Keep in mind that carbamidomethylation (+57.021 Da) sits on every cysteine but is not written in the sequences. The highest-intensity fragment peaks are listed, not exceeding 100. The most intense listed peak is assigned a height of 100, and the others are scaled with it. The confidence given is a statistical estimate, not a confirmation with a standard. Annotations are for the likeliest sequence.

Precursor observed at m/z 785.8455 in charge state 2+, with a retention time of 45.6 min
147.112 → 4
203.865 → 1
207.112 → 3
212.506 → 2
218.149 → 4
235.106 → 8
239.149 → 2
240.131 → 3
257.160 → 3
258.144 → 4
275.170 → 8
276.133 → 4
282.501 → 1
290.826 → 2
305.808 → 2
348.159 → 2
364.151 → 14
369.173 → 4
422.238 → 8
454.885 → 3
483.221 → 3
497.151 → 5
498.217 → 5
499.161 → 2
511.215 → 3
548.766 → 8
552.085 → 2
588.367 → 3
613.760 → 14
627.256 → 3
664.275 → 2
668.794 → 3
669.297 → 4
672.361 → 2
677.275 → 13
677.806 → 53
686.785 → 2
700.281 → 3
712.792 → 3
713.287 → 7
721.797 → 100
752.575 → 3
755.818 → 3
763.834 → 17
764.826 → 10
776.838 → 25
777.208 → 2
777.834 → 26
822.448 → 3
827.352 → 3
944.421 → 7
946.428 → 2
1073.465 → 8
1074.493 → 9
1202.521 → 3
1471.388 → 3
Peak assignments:
677.806: y11²⁺
776.838: precursor-H2O²⁺
677.275: b11²⁺
1073.465: b9
548.766: y9²⁺
944.421: b8
498.217: y4
669.297: y11-NH3²⁺
147.112: y1
218.149: y2
369.173: y3
668.794: y11-H2O²⁺
1202.521: b10
483.221: y8-H2O²⁺
712.792: b12²⁺
627.256: y5
Interpretation: TDEEIRAEEEEAK with a sodium ion in place of a proton (+21.982 Da); the site is not settled - 90%
Protein: ATP-dependent Clp protease ATP-binding subunit ClpX (clpX, Q6MH12) | Protein positions: 414-426 | Taxon: Bdellovibrio bacteriovorus

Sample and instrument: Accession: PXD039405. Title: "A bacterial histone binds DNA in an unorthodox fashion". Enzyme: trypsin. Method used for fragmentation: HCD.